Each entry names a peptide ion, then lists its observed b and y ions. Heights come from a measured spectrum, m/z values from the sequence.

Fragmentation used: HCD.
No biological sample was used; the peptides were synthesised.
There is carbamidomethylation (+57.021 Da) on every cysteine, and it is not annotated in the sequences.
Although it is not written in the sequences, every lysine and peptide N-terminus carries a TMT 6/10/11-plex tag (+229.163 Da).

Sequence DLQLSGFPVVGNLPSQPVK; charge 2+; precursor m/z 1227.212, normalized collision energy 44
586.340[1.000] "b3"
345.197[0.780] "b1"
572.397[0.650] "y3"
376.276[0.550] "y1"
843.477[0.460] "b6"
458.281[0.440] "b2"
990.546[0.390] "b7"
699.424[0.340] "b4"
786.456[0.290] "b5"
884.540[0.220] "y6"
1186.667[0.060] "b9"
1087.599[0.040] "b8"
997.624[0.030] "y7"
1168.689[0.030] "y9"
732.443[0.020] "y12(2+)"
1285.735[0.020] "b10"

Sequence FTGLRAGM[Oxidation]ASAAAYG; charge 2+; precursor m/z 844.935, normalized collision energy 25
725.887[1.000] "b13(2+)"
807.419[0.950] "b14(2+)"
690.369[0.430] "b12(2+)"
239.103[0.160] "y2"
654.850[0.140] "b11(2+)"
377.239[0.090] "b1"
310.140[0.050] "y3"
619.332[0.040] "b10(2+)"
478.286[0.030] "b2"
1211.584[0.030] "y13"
1312.631[0.030] "y14"
1379.730[0.030] "b12"
1450.767[0.030] "b13"
381.177[0.020] "y4"
535.308[0.020] "b3"
540.297[0.020] "b8(2+)"
575.816[0.020] "b9(2+)"
648.392[0.020] "b4"
1041.478[0.020] "y11"
1237.656[0.020] "b10"
1308.693[0.020] "b11"

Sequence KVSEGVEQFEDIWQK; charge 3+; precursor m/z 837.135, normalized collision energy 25
853.954[1.000] "b11(2+)"
690.414[0.830] "y3"
910.496[0.760] "b12(2+)"
658.385[0.630] "b8(2+)"
504.334[0.540] "y2"
796.440[0.530] "b10(2+)"
731.919[0.440] "b9(2+)"
376.276[0.410] "y1"
594.355[0.410] "b7(2+)"
529.834[0.220] "b6(2+)"
803.498[0.220] "y4"
918.525[0.210] "y5"
1003.535[0.170] "b13(2+)"
451.789[0.140] "b4(2+)"
1047.567[0.140] "y6"
1067.565[0.120] "b14(2+)"
345.710[0.090] "y3(2+)"
1194.636[0.090] "y7"
480.300[0.050] "b5(2+)"
1058.661[0.040] "b6"
1187.704[0.040] "b7"
1322.694[0.040] "y8"
343.752[0.030] "b2(2+)"
597.821[0.030] "y7(2+)"
661.851[0.030] "y8(2+)"
1451.737[0.030] "y9"
294.218[0.020] "b1(2+)"
387.268[0.020] "b3(2+)"
402.252[0.020] "y4(2+)"
587.428[0.020] "b1"
726.372[0.020] "y9(2+)"
1706.900[0.010] "b11"

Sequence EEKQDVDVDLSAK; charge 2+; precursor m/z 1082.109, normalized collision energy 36
647.429[1.000] "y4"
1088.599[0.882] "b5"
376.276[0.706] "y1"
1516.790[0.647] "b9"
1302.694[0.588] "b7"
861.524[0.529] "y6"
534.345[0.471] "y3"
1075.620[0.412] "y8"
447.313[0.353] "y2"
758.898[0.294] "b9(2+)"
845.513[0.235] "b3"
488.255[0.177] "b2"
838.485[0.177] "y11(2+)"
903.006[0.177] "y12(2+)"
973.572[0.177] "b4"
359.213[0.118] "b1"
651.851[0.118] "b7(2+)"
762.456[0.118] "y5"
858.956[0.118] "b11(2+)"
976.551[0.118] "y7"
1187.667[0.118] "b6"
1190.647[0.118] "y9"
1629.874[0.118] "b10"

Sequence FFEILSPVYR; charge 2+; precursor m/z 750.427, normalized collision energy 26
1123.615[1.000] "y9"
377.239[0.790] "b1"
966.550[0.730] "b6"
847.504[0.700] "y7"
653.350[0.690] "b3"
175.119[0.550] "y1"
734.420[0.550] "y6"
1325.734[0.490] "b9"
524.307[0.440] "b2"
879.518[0.430] "b5"
766.434[0.390] "b4"
621.336[0.200] "y5"
976.546[0.160] "y8"
534.303[0.150] "y4"
1162.671[0.130] "b8"

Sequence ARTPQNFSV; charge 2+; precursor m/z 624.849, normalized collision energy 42
449.259[1.000] "b6(2+)"
392.237[0.417] "b5(2+)"
897.510[0.352] "b6"
205.118[0.341] "y2"
522.793[0.264] "b7(2+)"
566.309[0.231] "b8(2+)"
328.208[0.165] "b4(2+)"
783.467[0.165] "b5"
457.308[0.121] "b2"
655.409[0.099] "b4"
118.086[0.088] "y1"
301.207[0.088] "b1"
691.341[0.077] "y6"
948.490[0.055] "y8"
558.356[0.033] "b3"
352.187[0.022] "y3"
1044.579[0.022] "b7"
792.389[0.011] "y7"

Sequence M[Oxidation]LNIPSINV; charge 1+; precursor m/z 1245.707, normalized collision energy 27
717.417[1.000] "b4"
604.333[0.240] "b3"
1014.586[0.170] "b7"
529.298[0.140] "y5"
1128.628[0.080] "b8"
901.501[0.070] "b6"
377.206[0.060] "b1"
490.290[0.060] "b2"
642.382[0.030] "y6"
814.469[0.020] "b5"

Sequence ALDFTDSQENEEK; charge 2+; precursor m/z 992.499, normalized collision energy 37
529.318[1.000] "b3"
301.207[0.570] "b1"
376.276[0.410] "y1"
892.461[0.380] "b6"
505.318[0.240] "y2"
414.291[0.230] "b2"
1092.537[0.230] "y7"
748.404[0.190] "y4"
676.387[0.160] "b4"
634.361[0.120] "y3"
877.446[0.110] "y5"
777.434[0.100] "b5"
1455.680[0.090] "y10"
979.493[0.080] "b7"
1207.564[0.080] "y8"
1107.552[0.070] "b8"
1236.595[0.070] "b9"
1308.612[0.070] "y9"
1350.637[0.040] "b10"
1005.505[0.030] "y6"
1479.680[0.030] "b11"
1570.707[0.030] "y11"
1608.723[0.020] "b12"
1683.791[0.020] "y12"
842.399[0.010] "y12(2+)"

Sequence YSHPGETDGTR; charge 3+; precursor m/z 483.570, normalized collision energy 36
480.266[1.000] "b2"
832.380[0.980] "y8"
735.327[0.840] "y7"
333.188[0.660] "y3"
416.693[0.400] "y8(2+)"
549.263[0.300] "y5"
617.324[0.240] "b3"
175.119[0.210] "y1"
678.305[0.180] "y6"
309.166[0.130] "b3(2+)"
448.215[0.090] "y4"

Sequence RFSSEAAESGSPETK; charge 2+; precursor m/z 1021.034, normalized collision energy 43
477.323[1.000] "y2"
376.276[0.970] "y1"
386.271[0.890] "b1"
703.419[0.820] "y4"
836.446[0.640] "b5"
1107.563[0.320] "b8"
847.472[0.210] "y6"
934.504[0.210] "y7"
907.484[0.190] "b6"
554.285[0.180] "b8(2+)"
620.372[0.140] "b3"
533.340[0.130] "b2"
606.366[0.130] "y3"
1251.617[0.120] "b10"
707.404[0.110] "b4"
489.764[0.090] "b7(2+)"
978.521[0.090] "b7"
1063.547[0.090] "y8"